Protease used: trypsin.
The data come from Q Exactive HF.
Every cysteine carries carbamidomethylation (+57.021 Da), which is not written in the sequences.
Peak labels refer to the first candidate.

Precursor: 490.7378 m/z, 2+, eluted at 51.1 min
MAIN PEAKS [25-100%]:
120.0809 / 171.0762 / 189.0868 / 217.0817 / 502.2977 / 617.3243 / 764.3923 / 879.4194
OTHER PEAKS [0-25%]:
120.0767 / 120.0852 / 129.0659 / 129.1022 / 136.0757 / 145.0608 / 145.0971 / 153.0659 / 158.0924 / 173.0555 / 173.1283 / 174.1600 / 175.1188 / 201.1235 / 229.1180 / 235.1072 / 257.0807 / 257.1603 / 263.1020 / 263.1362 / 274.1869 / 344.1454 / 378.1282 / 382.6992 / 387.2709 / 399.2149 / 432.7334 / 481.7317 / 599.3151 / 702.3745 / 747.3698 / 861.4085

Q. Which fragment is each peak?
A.
y(1) +R 175.1188
y(2) +V 274.1869
y(3) +I 387.2709
y(4) +D 502.2977
y(5) +D 617.3243
y(6) +F 764.3923
y(6)++ 382.6992
y(7) +D 879.4194
b(2) +TD 217.0817
y(1)-NH3 158.0924
y(2)-NH3 257.1603
y(5)-H2O 599.3151
y(6)-NH3 747.3698
y(7)-H2O 861.4085
a(2) 189.0868
prec-H2O++ 481.7317
internal DI-CO 201.1235
internal DI 229.1180
internal DF-CO 235.1072
internal DF 263.1020
internal DDI 344.1454
internal DFD 378.1282
imm(F) 120.0809

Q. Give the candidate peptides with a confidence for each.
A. {"TDFDDIVR": "99%"}

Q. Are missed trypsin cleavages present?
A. It has none.

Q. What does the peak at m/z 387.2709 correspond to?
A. m/z 387.2709 is assigned as y(3), that is, the last 3 residues (IVR), charge 1+.